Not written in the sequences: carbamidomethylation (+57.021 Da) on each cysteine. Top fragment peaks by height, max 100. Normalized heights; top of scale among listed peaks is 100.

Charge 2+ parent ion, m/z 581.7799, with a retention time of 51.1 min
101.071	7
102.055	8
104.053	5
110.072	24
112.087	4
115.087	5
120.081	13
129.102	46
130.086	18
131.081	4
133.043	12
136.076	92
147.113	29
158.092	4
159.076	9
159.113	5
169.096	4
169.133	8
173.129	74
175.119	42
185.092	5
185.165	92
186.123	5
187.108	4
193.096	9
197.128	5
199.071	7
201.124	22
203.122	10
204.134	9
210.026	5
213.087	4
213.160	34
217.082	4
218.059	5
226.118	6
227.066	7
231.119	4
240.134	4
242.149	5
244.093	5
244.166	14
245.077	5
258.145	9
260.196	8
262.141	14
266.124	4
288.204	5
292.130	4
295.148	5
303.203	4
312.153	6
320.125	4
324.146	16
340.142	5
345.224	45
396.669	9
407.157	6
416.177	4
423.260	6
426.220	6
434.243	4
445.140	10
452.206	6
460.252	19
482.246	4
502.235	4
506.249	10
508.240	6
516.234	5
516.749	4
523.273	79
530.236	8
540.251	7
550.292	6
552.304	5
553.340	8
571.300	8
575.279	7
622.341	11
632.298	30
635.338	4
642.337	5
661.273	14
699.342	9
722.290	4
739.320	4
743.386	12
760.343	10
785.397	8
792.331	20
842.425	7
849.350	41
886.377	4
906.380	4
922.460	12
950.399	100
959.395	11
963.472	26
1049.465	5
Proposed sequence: LVTGCGDDGIR 99%
Modified residues: only the fixed ones; Monoisotopic mass: 1161.5448 Da; Precursor error: +0.4 ppm; Share of listed intensity explained: 35%; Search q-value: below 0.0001; From protein: Probable cytosolic iron-sulfur protein assembly protein CIAO1 homolog (DPMN_075628, A0A9D4BMV0); Residues whose order the peaks leave open: none
Peak identities:
ion	m/z
y9	950.399
a2	185.165
y3	345.224
y1	175.119
y8	849.350
b2	213.160
y6	632.298
y7	792.331
y4	460.252
imm C(cam)	133.043
VTG internal	258.145
y7 2+	396.669
y5	575.279
y10	1049.465
y10-H2O 2+	516.234
y2	288.204
imm R-NH3	112.087
y8-H2O 2+	416.177
VTG-H2O internal	240.134
y1-NH3	158.092
Likely co-fragmented peptide: WHQTADYGYVPNHR [z=3] - b2 324.146, y3 426.220, b3 452.206, y4 523.273, y5 622.341, b6 739.320, y7 842.425, b8 959.395

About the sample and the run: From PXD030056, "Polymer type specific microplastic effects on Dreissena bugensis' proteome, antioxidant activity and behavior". Taxonomy: Dreissena rostriformis bugensis. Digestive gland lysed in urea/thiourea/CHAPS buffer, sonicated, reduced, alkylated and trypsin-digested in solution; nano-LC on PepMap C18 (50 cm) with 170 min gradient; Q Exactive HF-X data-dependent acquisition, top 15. Conditions of this sample: material: digestive gland. Digestion was done with trypsin. Data acquired on Q Exactive HF-X.